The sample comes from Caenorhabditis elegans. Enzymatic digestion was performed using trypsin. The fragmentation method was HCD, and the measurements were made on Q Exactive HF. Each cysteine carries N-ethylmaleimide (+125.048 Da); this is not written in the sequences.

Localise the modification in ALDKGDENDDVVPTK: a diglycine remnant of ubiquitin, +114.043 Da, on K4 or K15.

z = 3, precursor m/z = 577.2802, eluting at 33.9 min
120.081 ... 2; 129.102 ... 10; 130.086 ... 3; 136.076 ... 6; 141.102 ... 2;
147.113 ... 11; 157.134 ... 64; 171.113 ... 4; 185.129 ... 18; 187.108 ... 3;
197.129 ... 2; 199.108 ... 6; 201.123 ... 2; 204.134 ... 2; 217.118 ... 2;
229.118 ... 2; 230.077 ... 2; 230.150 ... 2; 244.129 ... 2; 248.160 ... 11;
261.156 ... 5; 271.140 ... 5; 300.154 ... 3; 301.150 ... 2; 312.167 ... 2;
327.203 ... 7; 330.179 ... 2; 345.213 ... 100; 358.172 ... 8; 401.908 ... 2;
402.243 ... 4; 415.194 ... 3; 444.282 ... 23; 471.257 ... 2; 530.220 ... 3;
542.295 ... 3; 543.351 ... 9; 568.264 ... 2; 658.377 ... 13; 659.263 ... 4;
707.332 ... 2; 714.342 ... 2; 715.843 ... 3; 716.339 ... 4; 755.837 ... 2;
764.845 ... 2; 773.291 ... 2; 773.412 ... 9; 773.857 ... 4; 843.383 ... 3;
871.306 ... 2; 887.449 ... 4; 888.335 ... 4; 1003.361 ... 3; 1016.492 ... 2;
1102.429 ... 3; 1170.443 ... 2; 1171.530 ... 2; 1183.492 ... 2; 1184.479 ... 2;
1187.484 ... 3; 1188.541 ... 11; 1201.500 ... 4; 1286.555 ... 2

On the basis of y3 at 345.213, y4 at 444.282 and y6 at 658.377, the site that fits is K4, not K15. The site of modification is K4; the peptide is ALDK(gg)GDENDDVVPTK.

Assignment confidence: firm
Matched peaks: y1-H2O at 129.102 | y1-NH3 at 130.086 | y1 at 147.113 | a2 at 157.134 | internal PT-CO at 171.113 | b2 at 185.129 | internal VP at 197.129 | internal PT at 199.108 | internal LD-CO at 201.123 | internal LD at 229.118 | internal ND at 230.077 | y2-H2O at 230.150 | y2 at 248.160 | b3 at 300.154 | y3-H2O at 327.203 | internal DK(gg)-CO at 330.179 | y3 at 345.213 | internal DK(gg) at 358.172 | internal DK(gg)G at 415.194 | y4 at 444.282 | internal LDK(gg) at 471.257 | internal DK(gg)GD at 530.220 | b4 at 542.295 | y5 at 543.351 | y6 at 658.377 | y12-NH3²⁺ at 707.332 | b6 at 714.342 | y12²⁺ at 715.843 | y12²⁺ iso1 at 716.339 | y13-NH3²⁺ at 764.845 | y7 at 773.412 | b7 at 843.383 | y8 at 887.449 | y9 at 1016.492 | b10 at 1187.484 | y11 at 1188.541 | b11 at 1286.555